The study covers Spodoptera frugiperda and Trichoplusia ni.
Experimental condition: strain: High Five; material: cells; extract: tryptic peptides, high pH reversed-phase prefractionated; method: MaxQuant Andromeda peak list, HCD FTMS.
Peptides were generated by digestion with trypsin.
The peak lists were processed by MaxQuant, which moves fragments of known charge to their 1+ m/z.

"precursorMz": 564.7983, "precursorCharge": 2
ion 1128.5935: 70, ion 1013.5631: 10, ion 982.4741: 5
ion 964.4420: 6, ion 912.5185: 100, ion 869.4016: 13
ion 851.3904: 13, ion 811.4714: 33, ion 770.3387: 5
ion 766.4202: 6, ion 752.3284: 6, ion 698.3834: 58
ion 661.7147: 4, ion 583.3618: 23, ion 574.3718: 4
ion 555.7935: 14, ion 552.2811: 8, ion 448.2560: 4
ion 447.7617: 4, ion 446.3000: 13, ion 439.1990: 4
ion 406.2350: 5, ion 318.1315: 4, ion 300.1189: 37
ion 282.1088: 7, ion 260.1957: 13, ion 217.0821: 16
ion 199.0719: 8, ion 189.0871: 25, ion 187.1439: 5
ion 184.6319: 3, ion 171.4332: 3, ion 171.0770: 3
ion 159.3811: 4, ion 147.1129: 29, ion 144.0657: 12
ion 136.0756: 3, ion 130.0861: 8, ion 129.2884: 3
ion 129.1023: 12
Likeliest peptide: DTTIDHSVLK 0.99
Modifications: none | Error: -0.2 ppm | Share of listed intensity explained: 87% | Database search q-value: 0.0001 | Observed mass: 1127.582 Da | Order not shown by the fragments: none
Ions assigned: y1-H2O at 129.1023 | y1-NH3 at 130.0861 | y1 at 147.1129 | a2 at 189.0871 | b2-H2O at 199.0719 | b2 at 217.0821 | y2 at 260.1957 | b3-H2O at 300.1189 | b3 at 318.1315 | y7(2+) at 406.2350 | y4 at 446.3000 | y8-H2O(2+) at 447.7617 | y8-NH3(2+) at 448.2560 | p-H2O(2+) at 555.7935 | y5 at 583.3618 | y6 at 698.3834 | b7-H2O at 752.3284 | b7 at 770.3387 | y7 at 811.4714 | b8-H2O at 851.3904 | b8 at 869.4016 | y8 at 912.5185 | b9 at 982.4741 | y9 at 1013.5631 | p at 1128.5935